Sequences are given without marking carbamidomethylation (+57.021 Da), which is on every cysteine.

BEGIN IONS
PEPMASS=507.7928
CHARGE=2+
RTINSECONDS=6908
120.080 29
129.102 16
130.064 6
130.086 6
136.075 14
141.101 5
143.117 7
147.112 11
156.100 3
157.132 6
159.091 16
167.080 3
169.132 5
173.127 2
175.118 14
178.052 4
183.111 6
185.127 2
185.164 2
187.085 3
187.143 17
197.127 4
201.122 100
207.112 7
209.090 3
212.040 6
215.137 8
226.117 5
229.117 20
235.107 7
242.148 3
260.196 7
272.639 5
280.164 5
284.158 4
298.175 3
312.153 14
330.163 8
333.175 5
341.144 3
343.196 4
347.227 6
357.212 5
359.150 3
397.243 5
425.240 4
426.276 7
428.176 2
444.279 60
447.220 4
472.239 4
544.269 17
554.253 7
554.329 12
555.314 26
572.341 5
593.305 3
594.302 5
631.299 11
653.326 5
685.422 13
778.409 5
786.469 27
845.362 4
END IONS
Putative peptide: DLTIQPSLK - almost certain
Mods: none
Elemental formula: C45H79N11O15
Calculated mass: 1013.5757 Da
Explained intensity: 60%
Bond coverage: 7 of 8
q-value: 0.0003
Protein match: Titin (TTN, Q8WZ42)
Position in protein: 25234-25242
Taxon: Homo sapiens
Order not shown by the fragments: D1-L2
Ion assignments: y1-18 129.102 | y1-17 130.086 | y1 147.112 | LT-28 internal 187.143 | LT-18 internal 197.127 | a2 201.122 | LT internal 215.137 | QP internal 226.117 | b2 229.117 | IQ internal 242.148 | y2 260.196 | PSL-18 internal 280.164 | PSL internal 298.175 | b3-18 312.153 | b3 330.163 | TIQ internal 343.196 | y3 347.227 | b4-18 425.240 | y4 444.279 | y5-18 554.329 | y5-17 555.314 | y5 572.341 | y6 685.422 | y7 786.469

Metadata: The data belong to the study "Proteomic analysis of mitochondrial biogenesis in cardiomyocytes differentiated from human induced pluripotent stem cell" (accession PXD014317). Organisms in this study: Homo sapiens and Mus musculus. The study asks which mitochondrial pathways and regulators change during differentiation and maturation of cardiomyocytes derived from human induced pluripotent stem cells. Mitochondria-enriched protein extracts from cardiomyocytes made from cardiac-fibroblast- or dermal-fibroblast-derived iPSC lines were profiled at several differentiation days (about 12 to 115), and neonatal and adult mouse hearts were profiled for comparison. Sample details: material: iPSC-derived cardiomyocytes; time: day 115 of differentiation; extract: mitochondria-enriched protein extract. The digestion used trypsin. Note that the instrument was Q Exactive.